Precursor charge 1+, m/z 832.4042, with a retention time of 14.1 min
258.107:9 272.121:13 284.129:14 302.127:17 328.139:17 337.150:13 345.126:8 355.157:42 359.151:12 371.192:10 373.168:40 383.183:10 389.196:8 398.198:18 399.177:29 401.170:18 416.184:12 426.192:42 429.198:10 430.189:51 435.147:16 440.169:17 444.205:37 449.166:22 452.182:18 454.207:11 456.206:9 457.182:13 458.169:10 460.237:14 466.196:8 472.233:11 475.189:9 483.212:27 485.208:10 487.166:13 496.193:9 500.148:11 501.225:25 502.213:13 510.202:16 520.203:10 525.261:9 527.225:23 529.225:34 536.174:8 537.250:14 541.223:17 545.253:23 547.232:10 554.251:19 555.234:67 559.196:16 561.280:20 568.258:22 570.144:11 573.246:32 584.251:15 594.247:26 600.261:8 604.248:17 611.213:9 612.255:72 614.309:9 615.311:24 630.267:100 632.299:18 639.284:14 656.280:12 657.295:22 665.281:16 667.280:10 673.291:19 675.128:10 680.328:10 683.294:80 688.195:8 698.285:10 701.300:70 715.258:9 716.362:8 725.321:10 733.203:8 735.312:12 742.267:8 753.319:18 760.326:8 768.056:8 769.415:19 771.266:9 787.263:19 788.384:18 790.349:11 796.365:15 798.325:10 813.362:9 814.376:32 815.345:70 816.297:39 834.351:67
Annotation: y4 389.196 | y5 460.237 | y6 561.280 | b3 272.121 | b4 373.168 | b5 444.205 | b6 573.246 | b7 630.267 | b8 701.300 | y4-H2O 371.192 | y7-H2O 614.309 | b4-H2O 355.157 | b5-H2O 426.192 | b6-H2O 555.234 | b7-H2O 612.255 | b8-H2O 683.294 | a6 545.253 | int(AEG) 258.107 | int(EAT) 302.127 | int(TAEG) 359.151
Shortlist: {"AEATAEGAL": "very strong, 99%"}
Elemental formula: C34H57N9O15
Monoisotopic mass: 831.3974 Da
Precursor error: -0.6 ppm
Matched intensity: 35%
Protein: Nuclear receptor corepressor 2 (NCOR2, Q9Y618)
Residues: 883-891
Neutral mass: 831.397 Da
Order not fixed by the main ion series: A1-A3

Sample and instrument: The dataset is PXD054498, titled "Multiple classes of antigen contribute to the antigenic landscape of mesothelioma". Sample origin: Homo sapiens. Recorded for this sample: material: pleural effusion cells; clinical group: epithelioid malignant pleural mesothelioma; extract: HLA class I peptides (W6/32 immunoprecipitation). Note that the peptides were measured with no protease digestion. Instrument of acquisition: Bruker Daltonics timsTOF series.